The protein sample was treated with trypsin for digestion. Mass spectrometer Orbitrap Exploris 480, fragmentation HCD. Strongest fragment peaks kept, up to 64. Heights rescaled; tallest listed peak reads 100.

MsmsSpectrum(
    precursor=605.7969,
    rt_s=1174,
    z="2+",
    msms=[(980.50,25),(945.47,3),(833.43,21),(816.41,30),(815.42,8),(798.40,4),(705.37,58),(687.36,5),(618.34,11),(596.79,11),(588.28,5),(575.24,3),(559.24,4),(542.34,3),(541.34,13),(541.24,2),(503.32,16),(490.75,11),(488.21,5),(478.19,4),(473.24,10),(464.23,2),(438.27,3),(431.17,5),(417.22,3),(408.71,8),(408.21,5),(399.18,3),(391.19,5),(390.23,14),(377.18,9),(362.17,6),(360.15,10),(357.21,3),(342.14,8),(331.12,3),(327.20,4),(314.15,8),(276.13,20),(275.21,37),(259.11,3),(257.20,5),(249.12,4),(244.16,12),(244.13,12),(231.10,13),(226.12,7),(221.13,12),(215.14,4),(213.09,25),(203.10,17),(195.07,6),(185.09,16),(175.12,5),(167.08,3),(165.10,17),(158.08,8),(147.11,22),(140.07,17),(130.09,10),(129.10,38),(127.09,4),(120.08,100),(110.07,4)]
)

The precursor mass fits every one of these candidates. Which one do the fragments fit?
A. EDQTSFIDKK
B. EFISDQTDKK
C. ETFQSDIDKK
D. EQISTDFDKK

Answer: C
Number of matched b and y ions: 4 for A, 3 for B, 11 for C and 3 for D.

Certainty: confident, 99%
Annotated peaks: imm. F (120.08), y1-H2O (129.10), y1-NH3 (130.09), y1 (147.11), a2 (203.10), b2-H2O (213.09), internal TF-CO (221.13), b2 (231.10), internal DK (244.13), internal TF (249.12), y2-H2O (257.20), y2 (275.21), internal FQ (276.13), internal QSD (331.12), internal IDK (357.21), b3-H2O (360.15), internal TFQ (377.18), y3 (390.23), y7-H2O++ (408.21), y7-NH3++ (408.71), y7++ (417.22), internal SDID (431.17), b4-H2O (488.21), y8++ (490.75), y4 (503.32), b5-H2O (575.24), parent-H2O++ (596.79), y5 (618.34), y6 (705.37), y7-H2O (815.42), y7-NH3 (816.41), y7 (833.43), y8 (980.50)